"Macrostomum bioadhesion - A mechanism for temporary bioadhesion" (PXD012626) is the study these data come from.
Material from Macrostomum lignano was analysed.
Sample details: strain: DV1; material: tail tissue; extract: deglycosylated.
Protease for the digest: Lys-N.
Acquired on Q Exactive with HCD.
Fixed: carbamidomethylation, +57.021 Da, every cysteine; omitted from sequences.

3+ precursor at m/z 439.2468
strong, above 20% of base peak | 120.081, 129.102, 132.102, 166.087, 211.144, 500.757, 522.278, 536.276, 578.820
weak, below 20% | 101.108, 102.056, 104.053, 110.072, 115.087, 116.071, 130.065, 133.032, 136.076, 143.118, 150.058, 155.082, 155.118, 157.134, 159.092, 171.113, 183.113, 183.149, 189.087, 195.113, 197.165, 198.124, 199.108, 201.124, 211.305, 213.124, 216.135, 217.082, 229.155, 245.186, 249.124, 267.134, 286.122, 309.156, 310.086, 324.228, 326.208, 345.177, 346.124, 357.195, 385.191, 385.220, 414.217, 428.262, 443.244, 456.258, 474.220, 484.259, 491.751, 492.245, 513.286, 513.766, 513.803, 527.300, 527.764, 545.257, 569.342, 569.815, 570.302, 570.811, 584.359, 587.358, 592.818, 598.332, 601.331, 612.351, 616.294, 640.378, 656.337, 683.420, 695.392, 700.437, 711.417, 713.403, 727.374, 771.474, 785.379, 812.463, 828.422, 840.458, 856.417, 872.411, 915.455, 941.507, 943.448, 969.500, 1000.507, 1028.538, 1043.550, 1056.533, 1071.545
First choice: KSEEAALRDALL 0.99
Formula: C56H98N16O20
Calculated mass: 1314.7143 Da
Explained intensity: 34%
Cleavages seen: 10 of 11
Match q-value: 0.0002
Measured neutral mass: 1314.719 Da
Order not shown by the fragments: K1-S2
Marked peaks:
- y1, 132.102
- y2, 245.186
- y5, 587.358
- y6, 700.437
- y7, 771.474
- b2, 216.135
- b3, 345.177
- b4, 474.220
- b5, 545.257
- b6, 616.294
- b8^2, 443.244
- b9, 1000.507
- b9^2, 500.757
- b10, 1071.545
- b10^2, 536.276
- b11^2, 592.818
- y5-H2O, 569.342
- b2-H2O, 198.124
- b2-NH3, 199.108
- b9-H2O^2, 491.751
- b9-NH3^2, 492.245
- b10-NH3^2, 527.764
- a1, 101.108
- a10, 1043.550
- internal-SEE, 346.124
- internal-LRD, 385.220
- internal-ALRD, 456.258
- imm(E), 102.056